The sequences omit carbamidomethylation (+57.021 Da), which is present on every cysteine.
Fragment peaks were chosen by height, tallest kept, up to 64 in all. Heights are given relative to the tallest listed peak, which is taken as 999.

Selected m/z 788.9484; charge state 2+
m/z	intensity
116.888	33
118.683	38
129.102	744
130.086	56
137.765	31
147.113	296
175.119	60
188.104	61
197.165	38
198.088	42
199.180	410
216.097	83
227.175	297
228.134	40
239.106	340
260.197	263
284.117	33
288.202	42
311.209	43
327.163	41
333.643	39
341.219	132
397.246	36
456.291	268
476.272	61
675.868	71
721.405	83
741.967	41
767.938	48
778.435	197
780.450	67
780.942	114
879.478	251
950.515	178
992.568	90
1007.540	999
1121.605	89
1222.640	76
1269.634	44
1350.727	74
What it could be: {"ILNTKGPLTYSELK": 0.99}
Modifications: none | Theoretical neutral mass: 1575.8872 Da | Precursor mass error: -3.1 ppm | Intensity explained: 64% | Bond coverage: 7 of 13 | Source protein: Putative anaerobic ribonucleoside-triphosphate reductase (NVIE_020280, A0A060HM85) | Organism: Nitrososphaera viennensis | Order not fixed by the main ion series: T4-K5, P7-Y10, S11-E12
Ion assignments: 129.102 is y1-H2O, 130.086 is y1-NH3, 147.113 is y1, 188.104 is internal NT-CO, 198.088 is internal NT-H2O, 199.180 is a2, 216.097 is internal NT, 227.175 is b2, 228.134 is internal LN, 260.197 is y2, 341.219 is b3, 476.272 is y4, 675.868 is y12^2, 950.515 is y8, 1007.540 is y9, 1350.727 is y12

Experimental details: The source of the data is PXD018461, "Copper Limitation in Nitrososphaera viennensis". Species: Nitrososphaera viennensis EN76. Sample details: strain: EN76; material: cells; treatment: copper limitation (TETA chelator); time: 13 days; extract: TRIzol protein extract. The digestion used trypsin. Which instrument? Q Exactive Plus. Fragment m/z values are singly charged equivalents where a charge could be assigned, and as recorded otherwise.